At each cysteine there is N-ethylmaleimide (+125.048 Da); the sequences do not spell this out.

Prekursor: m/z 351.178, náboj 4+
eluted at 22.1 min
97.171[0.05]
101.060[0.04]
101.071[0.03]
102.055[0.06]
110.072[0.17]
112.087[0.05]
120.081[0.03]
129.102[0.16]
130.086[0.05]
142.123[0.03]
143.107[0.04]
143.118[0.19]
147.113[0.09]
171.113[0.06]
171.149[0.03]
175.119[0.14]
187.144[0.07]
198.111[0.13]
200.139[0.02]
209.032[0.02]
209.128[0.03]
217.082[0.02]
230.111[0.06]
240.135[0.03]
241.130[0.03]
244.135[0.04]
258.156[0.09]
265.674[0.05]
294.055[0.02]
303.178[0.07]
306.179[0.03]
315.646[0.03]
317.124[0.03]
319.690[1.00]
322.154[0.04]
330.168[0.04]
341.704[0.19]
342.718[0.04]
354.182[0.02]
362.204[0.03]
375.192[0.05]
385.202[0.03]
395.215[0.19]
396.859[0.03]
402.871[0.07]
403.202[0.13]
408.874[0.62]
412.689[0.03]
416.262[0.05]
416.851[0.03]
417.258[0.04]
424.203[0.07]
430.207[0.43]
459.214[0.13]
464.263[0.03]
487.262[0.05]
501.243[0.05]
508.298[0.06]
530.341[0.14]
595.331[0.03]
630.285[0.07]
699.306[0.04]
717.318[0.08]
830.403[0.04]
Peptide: LTRENESLHM[Oxidation]R, probability 99%
PTMs: oxidation on M10 | Protein match: Nucleoprotein TPR (Mgtor, A1Z8P9) | Protein's organism: Drosophila melanogaster | Stretches of unproven order: T2-E6
Fragment ions: y1 (175.119); y2 (322.154); y3 (459.214); y3++ (230.111); y5++ (330.168); y10+++ (430.207); b7 (830.403); y2-CH4SO (258.156); y3-CH4SO (395.215); y3-CH4SO++ (198.111); y4-CH4SO (508.298); y5-CH4SO (595.331); a2 (187.144); immonium E (102.055); immonium H (110.072); immonium R-NH3 (112.087)

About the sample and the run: The specimen is from Drosophila melanogaster. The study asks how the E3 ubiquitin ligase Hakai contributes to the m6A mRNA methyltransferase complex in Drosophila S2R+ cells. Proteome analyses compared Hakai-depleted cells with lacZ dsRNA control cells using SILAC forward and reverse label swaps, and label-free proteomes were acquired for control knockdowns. The sample: strain: S2R+; material: cells; genotype: control knockdown (lacZ dsRNA). Protease used: trypsin. Acquisition: HCD on Q Exactive Plus.